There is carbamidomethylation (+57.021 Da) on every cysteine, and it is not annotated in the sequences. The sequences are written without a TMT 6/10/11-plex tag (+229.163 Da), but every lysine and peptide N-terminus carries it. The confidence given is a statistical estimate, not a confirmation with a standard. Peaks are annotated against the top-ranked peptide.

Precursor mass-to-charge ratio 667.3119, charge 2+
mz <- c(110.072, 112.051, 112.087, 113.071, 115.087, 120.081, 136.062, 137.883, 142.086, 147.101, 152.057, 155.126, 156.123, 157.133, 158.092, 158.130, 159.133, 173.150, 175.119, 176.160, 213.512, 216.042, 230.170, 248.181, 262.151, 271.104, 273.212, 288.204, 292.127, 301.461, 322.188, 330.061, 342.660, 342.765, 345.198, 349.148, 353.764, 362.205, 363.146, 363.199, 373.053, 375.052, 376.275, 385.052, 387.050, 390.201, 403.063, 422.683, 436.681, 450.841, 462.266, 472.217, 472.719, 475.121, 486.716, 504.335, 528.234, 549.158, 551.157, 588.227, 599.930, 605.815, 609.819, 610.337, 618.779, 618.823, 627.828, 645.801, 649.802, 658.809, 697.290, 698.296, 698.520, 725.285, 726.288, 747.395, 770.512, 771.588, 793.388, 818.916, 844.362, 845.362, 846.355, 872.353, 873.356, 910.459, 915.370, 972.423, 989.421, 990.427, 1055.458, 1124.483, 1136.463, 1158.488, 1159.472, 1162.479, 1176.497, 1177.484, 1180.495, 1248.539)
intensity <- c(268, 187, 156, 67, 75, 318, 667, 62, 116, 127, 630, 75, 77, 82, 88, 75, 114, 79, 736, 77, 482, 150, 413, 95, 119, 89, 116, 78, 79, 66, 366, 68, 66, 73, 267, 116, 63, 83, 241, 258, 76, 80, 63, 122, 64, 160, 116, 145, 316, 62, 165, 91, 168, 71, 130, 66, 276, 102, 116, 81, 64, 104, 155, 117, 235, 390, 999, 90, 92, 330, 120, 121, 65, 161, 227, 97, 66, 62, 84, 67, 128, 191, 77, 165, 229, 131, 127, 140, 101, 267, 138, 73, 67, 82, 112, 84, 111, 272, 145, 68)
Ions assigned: 175.119 [y1 +R]; 262.151 [y2 +S]; 363.199 [y3 +T]; 462.266 [y4 +V]; 989.421 [y7 +Y[+79.9663]HF]; 345.198 [b1 +D]; 588.227 [b2 +Y[+79.9663]]; 725.285 [b3 +H]; 872.353 [b4 +F]; 436.681 [b4 2+]; 158.092 [y1-NH3]; 697.290 [a3]; 844.362 [a4]; 110.072 [immonium H]; 112.087 [immonium R-NH3]; 120.081 [immonium F]; 216.042 [immonium Y(ph)]; 230.170 [intact tag]
Best match: DY[+79.9663]HFVTSR (0.99)
Formula: C54[13C]4H86N14[15N]O19P | Error: +1.9 ppm | Backbone bonds with an ion: 7 of 7 | Protein: Disks large homolog 1 (DLG1, Q12959)

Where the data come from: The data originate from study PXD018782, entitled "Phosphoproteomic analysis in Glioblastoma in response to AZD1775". Sample from Homo sapiens. The protease here was trypsin. The fragmentation method was HCD.